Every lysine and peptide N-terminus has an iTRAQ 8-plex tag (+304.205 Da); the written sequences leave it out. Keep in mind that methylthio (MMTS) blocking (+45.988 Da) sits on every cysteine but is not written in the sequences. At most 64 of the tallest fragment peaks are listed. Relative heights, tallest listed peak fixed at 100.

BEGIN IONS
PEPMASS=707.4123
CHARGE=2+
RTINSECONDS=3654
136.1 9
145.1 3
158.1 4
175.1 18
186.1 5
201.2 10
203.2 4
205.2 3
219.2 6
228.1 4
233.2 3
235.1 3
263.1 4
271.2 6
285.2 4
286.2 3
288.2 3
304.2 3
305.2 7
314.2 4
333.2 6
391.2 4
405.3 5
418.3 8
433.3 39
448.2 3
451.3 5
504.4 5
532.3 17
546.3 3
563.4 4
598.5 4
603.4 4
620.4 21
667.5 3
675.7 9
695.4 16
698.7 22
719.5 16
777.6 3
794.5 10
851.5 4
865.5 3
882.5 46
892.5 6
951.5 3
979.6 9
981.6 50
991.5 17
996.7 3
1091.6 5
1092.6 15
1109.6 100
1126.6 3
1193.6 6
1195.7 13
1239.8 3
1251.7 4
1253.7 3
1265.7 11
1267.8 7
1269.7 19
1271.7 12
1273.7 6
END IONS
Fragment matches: 175.1 (y1); 288.2 (y2); 563.4 (y4); 620.4 (y5); 719.5 (y6); 882.5 (y7); 981.6 (y8); 433.3 (b1); 532.3 (b2); 695.4 (b3); 794.5 (b4); 851.5 (b5); 979.6 (b6); 1126.6 (b7); 1239.8 (b8); 158.1 (y1-NH3); 271.2 (y2-NH3); 418.3 (y3-NH3); 546.3 (y4-NH3); 603.4 (y5-NH3); 865.5 (y7-NH3); 1109.6 (b7-NH3); 405.3 (a1); 504.4 (a2); 667.5 (a3); 698.7 (p-H2O++); 136.1 (imm. Y)
Suggested sequence: QVYVGQFLR (prob. 0.99)
Monoisotopic mass: 1412.8083 Da
Error: +1.2 ppm
Matched intensity: 65%
Bond coverage: 8 of 8
Observed mass: 1412.810 Da

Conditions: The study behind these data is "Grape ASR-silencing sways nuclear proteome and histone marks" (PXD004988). The sample comes from Vitis vinifera. Sample details: strain: 41B embryogenic cell line; material: nuclei of embryogenic suspension cells; medium: half-strength MS medium with glycerol, maltose and naphthoxyacetic acid; extract: NaCl fraction (nucleosolic proteins); itraq mix: wild type (4 channels) and VvMSA-RNAi (4 channels). Protease: trypsin. Acquisition was done on LTQ Orbitrap Velos. Fragment m/z values are accurate only to about 0.5.